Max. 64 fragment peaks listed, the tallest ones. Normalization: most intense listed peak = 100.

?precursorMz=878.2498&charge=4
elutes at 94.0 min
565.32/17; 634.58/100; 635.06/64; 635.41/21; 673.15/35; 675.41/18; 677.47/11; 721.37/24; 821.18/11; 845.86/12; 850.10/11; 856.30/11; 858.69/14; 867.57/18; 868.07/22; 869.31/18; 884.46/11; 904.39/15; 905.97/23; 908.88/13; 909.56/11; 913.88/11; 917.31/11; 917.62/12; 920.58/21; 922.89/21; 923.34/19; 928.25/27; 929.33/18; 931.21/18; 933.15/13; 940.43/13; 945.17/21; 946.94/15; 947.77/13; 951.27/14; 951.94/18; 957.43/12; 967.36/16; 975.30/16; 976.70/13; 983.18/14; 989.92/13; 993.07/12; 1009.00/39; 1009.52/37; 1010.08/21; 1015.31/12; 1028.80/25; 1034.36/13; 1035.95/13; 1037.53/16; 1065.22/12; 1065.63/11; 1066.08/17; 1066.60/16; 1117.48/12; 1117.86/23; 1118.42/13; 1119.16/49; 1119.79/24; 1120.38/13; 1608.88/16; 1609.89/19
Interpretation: [TMTpro]-TVAVTESQFLIN[Deamidated]GK[TMTpro]PFYFHGVNK[TMTpro]
Assignment confidence: highly likely, 90%
Mods: a TMTpro tag on the N-terminus, deamidation on N12, a TMTpro tag on K14 and a TMTpro tag on K23 | Molecular formula: C146[13C]21H256N32[15N]6O43 | Intensity explained: 23% | Bonds covered: 7 of 22 | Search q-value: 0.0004 | Protein's organism: Macaca mulatta | Precursor neutral mass: 3508.970 Da | Order not fixed by the main ion series: T1-V4, T5-L10, G13-F18, G20-V21, N22-K23
Labelled peaks: y2 at 565.32, y4 at 721.37, y5 at 858.69, y11 2+ at 951.94, y11 3+ at 635.06, y12 2+ at 1009.00, y12 3+ at 673.15, y13 2+ at 1066.08, b4 at 675.41, b12 at 1608.88, b12 isotope at 1609.89

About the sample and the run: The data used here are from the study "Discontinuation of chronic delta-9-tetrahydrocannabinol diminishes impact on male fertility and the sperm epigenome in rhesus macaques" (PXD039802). The sample is from Macaca mulatta. Protease for the digest: trypsin. Acquired on Orbitrap Fusion. Fragment masses are of low resolution, good to about 0.5 m/z.